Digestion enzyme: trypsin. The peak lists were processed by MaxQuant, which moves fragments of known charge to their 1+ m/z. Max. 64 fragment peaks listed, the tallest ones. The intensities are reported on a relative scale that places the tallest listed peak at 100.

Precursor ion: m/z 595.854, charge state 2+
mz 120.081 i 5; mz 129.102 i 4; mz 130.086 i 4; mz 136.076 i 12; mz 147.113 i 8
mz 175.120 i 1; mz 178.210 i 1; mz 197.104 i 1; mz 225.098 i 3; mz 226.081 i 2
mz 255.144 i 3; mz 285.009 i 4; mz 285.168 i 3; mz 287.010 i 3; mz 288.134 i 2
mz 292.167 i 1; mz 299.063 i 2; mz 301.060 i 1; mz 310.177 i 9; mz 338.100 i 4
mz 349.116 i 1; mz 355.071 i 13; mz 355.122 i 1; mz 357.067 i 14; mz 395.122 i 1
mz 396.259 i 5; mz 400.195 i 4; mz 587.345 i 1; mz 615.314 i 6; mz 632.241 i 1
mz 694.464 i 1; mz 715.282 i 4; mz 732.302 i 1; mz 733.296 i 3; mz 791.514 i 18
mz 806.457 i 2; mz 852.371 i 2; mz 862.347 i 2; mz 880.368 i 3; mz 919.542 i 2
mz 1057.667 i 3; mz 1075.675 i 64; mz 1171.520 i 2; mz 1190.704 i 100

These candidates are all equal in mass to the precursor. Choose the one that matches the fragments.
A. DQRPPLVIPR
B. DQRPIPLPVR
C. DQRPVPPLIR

Best fit: A
Counting the matched b and y ions gives 8 for A, 6 for B and 6 for C.

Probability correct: 99%
Ion assignments:
175.120  y1
694.464  y6
791.514  y7
396.259  y7^2
1075.675  y9
400.195  b3
806.457  b7
919.542  b8
255.144  y2-NH3
226.081  b2-H2O
587.345  p-NH3^2
1190.704  p